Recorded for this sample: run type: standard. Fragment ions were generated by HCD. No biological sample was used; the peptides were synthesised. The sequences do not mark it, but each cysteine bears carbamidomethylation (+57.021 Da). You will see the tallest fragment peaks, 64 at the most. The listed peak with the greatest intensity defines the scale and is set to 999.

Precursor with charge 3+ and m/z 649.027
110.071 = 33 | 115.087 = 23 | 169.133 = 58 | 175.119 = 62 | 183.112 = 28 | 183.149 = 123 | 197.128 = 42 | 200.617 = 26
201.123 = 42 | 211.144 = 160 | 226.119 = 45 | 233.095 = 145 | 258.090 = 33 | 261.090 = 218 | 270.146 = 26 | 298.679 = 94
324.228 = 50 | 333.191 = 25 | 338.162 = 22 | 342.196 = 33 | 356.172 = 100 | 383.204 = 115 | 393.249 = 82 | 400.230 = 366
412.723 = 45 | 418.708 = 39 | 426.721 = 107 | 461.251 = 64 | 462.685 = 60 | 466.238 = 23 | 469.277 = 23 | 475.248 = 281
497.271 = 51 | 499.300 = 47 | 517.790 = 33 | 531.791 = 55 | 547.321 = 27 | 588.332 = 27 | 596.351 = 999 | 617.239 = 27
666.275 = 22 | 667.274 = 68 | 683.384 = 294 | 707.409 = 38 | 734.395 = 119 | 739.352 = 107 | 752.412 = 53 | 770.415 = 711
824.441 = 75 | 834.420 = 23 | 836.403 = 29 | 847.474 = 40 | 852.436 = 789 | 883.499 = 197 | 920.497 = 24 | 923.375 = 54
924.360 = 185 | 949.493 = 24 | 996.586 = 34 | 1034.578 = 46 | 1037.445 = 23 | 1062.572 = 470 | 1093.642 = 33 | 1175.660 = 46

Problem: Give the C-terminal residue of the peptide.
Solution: Arginine, i.e. R.

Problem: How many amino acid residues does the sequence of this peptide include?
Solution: The peptide has 18 residues.

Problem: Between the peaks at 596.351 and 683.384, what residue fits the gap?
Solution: For a gap of 87.033, the match is serine (S), with residue mass 87.032.

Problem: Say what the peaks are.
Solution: 596.351 y(5); 852.436 b(8); 770.415 y(7); 1062.572 b(10); 400.230 y(3); 683.384 y(6); 475.248 b(9)^2+; 883.499 y(8); 211.144 int. LP; 183.149 int. LP-CO; 383.204 y(3)-NH3; 739.352 b(7); 426.721 b(8)^2+; 356.172 b(3); 298.679 y(5)^2+; 824.441 a(8); 175.119 y(1); 169.133 int. PV-CO; 531.791 b(10)^2+; 752.412 y(7)-H2O; 497.271 int. PQTGL; 324.228 int. LPL; 499.300 y(4); 1175.660 b(11); 1034.578 a(10); 226.119 int. PQ; 197.128 int. PV; 201.123 int. LS; 996.586 y(9); 342.196 y(6)^2+; 110.071 H immonium; 1093.642 y(10); 183.112 int. LS-H2O; 547.321 y(10)^2+; 588.332 b(11)^2+; 200.617 y(3)^2+; 333.191 y(6)-H2O^2+; 949.493 b(9); 466.238 b(9)-H2O^2+; 834.420 b(8)-H2O; 338.162 b(3)-H2O

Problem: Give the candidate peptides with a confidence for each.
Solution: AFHPQTGLPLLSSPVPQR, almost certain, 99%

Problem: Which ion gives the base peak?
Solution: The signal at m/z 596.351 is annotated y(5): the last 5 residues (PVPQR), charge 1+.

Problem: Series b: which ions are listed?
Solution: b3, b7, b8, b9, b10 and b11.

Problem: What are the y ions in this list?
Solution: y1, y3, y4, y5, y6, y7, y8, y9 and y10.